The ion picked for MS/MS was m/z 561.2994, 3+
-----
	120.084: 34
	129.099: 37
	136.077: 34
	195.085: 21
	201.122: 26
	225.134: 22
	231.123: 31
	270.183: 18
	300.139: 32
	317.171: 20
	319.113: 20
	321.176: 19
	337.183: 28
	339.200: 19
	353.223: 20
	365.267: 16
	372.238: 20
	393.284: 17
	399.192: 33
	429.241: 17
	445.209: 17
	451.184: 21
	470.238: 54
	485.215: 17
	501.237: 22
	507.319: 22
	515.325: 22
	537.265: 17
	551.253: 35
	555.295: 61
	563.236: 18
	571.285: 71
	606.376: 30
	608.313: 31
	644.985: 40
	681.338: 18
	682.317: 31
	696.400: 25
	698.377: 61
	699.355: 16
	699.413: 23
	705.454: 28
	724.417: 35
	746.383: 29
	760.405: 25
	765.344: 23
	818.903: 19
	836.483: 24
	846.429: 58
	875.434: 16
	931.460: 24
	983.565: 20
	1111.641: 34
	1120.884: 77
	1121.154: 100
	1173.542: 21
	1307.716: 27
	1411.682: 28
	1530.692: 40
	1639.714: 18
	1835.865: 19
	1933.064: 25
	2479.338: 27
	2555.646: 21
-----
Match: GIKHAVVMFQTAVGHS (near certain, 99%)
Molecular formula: C75H120N22O20S | Bond coverage: 9 of 15 | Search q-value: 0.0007 | Order not fixed by the main ion series: G1-A5, G14-S16
Labelled peaks:
m/z 571.285: y6
m/z 555.295: precursor-H2O³⁺
m/z 846.429: y8
m/z 470.238: y5
m/z 120.084: imm F
m/z 1111.641: b10
m/z 399.192: y4
m/z 300.139: y3
m/z 682.317: y7-NH3
m/z 606.376: b6
m/z 705.454: b7
m/z 836.483: b8
m/z 507.319: b5
m/z 983.565: b9
m/z 353.223: b7²⁺
m/z 270.183: internal AVV
m/z 681.338: y7-H2O
m/z 699.355: y7

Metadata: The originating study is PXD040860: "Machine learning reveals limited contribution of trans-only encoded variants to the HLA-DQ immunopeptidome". The sample was obtained from Homo sapiens. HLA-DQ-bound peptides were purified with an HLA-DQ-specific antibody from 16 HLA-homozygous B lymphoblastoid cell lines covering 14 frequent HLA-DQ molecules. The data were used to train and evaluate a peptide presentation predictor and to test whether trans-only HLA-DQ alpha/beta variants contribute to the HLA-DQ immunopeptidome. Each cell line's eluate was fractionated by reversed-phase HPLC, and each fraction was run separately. Sample conditions: run type: fraction series; strain: IHW09063; material: HLA-homozygous B lymphoblastoid cells; medium: RPMI with 15% fetal bovine serum and sodium pyruvate; extract: HLA-DQ-bound peptides (SPVL3 antibody affinity eluate); fraction: RP-HPLC fraction 21. No protease step here; the peptides were measured undigested. Data were collected on TripleTOF 5600.